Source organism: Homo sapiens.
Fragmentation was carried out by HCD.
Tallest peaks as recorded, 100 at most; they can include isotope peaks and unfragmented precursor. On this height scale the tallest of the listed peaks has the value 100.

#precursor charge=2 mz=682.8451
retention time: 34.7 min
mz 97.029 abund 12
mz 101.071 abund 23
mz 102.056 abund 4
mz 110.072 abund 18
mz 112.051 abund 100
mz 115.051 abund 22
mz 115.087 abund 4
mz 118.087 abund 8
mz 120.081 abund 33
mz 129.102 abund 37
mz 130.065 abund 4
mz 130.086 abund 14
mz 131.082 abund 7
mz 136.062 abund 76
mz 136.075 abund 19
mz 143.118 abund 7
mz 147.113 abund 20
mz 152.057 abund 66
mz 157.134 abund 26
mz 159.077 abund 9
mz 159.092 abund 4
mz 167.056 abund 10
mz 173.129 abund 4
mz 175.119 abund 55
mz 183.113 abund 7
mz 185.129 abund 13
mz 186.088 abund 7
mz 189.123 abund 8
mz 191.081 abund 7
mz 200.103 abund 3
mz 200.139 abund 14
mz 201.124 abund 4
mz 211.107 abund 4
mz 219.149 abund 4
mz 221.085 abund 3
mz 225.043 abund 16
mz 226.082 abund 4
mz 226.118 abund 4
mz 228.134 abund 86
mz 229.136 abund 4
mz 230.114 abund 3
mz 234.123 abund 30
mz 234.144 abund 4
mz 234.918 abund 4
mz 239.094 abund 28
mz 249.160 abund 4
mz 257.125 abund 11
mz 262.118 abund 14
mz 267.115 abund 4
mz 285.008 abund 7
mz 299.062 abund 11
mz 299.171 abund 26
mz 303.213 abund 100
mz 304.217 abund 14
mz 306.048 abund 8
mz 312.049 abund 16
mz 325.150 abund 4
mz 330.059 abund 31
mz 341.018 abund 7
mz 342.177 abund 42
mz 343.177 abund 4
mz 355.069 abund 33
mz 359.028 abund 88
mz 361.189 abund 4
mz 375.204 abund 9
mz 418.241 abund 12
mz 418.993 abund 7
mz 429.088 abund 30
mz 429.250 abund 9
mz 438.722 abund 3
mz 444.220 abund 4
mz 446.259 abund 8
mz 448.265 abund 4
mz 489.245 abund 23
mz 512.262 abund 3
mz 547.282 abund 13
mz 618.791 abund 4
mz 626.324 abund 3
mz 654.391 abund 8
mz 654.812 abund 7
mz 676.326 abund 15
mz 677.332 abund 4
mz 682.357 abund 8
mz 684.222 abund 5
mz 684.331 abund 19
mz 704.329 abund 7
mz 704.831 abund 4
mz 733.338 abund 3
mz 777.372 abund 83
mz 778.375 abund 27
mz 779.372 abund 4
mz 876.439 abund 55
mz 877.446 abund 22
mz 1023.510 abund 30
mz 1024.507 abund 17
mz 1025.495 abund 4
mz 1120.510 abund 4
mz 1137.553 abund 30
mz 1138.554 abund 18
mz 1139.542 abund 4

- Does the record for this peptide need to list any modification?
  Reportable modification: yes; carbamylation on the N-terminus.

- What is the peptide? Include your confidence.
  1. (+43.01)-AINFVTEEDKR (confidence 0.99)

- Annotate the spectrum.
  Imm-E (102.06) | b1 (115.05) | Imm-F (120.08) | y1 (175.12) | a2 (200.14) | b2 (228.13) | b2 M+1 (229.14) | y2 (303.21) | y2 M+1 (304.22) | b3-NH3 (325.15) | b3 (342.18) | b3 M+1 (343.18) | internal NFV (361.19) | internal INF (375.20) | y3 (418.24) | y7^2 (438.72) | b4 (489.25) | y8^2 (512.26) | y4 (547.28) | y5 (676.33) | y5 M+1 (677.33) | y6 (777.37) | y6 M+1 (778.38) | y6 M+2 (779.37) | y7 (876.44) | y7 M+1 (877.45) | y8 (1023.51) | y8 M+1 (1024.51) | y9 (1137.55) | y9 M+1 (1138.55)

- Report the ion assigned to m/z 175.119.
  At m/z 175.119: y1, corresponding to the last residue (R), charge 1+.

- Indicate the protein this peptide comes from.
  Eukaryotic initiation factor 4A-II (EIF4A2, Q14240), residues 373 to 383.